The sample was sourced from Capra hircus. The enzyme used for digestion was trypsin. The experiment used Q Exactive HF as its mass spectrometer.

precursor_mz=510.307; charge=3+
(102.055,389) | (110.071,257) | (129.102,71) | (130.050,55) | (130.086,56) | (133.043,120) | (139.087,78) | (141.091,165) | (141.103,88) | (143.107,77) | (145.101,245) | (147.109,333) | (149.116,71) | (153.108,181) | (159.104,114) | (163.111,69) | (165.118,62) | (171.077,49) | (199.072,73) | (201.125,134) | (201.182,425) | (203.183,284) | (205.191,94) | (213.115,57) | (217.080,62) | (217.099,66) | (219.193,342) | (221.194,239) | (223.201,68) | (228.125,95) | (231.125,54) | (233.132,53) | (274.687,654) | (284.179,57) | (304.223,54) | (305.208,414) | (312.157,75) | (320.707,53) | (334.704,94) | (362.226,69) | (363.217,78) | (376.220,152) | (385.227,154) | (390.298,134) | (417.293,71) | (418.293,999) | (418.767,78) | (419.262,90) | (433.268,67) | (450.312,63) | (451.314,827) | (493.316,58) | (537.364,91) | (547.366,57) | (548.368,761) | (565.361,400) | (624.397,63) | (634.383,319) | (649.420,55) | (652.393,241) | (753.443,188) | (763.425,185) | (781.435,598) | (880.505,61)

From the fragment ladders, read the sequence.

Precursor m/z = 510.307, charge = 3+, neutral mass = 1527.899 Da.

y series read C-terminus first; origin at water plus a proton (19.018):
y1 451.314: +432.296 = K(+304.21)
y2 548.368: +97.054 = P
y3 649.420: +101.052 = T
Gap between the last y ion and the whole peptide (MH+): 879.49 = residues left unassigned

The b series goes from the N-terminus, and its starting value is a proton (1.007):
b1 418.293: +417.286 = L/I with the terminal +304.21
b2 565.361: +147.068 = F
b3 652.393: +87.032 = S
b4 781.435: +129.042 = E
b5 880.505: +99.070 = V
Last b ion to whole peptide (MH+, less water): 630.39 = residues left unassigned

The match is the peptide (itraq8)-IFSEVTPK(itraq8). Its calculated mass is 1527.912 Da. The mass differences alone cannot distinguish L from I.

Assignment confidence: near certain
Peak identities: 418.293 -> b1; 451.314 -> y1; 548.368 -> y2; 274.687 -> y2²⁺; 781.435 -> b4; 305.208 -> whole tag; 565.361 -> b2; 102.055 -> immonium E; 634.383 -> b3-H2O; 652.393 -> b3; 753.443 -> a4; 763.425 -> b4-H2O; 390.298 -> a1; 537.364 -> a2; 199.072 -> int(SE-H2O); 624.397 -> a3; 217.080 -> int(SE); 880.505 -> b5; 649.420 -> y3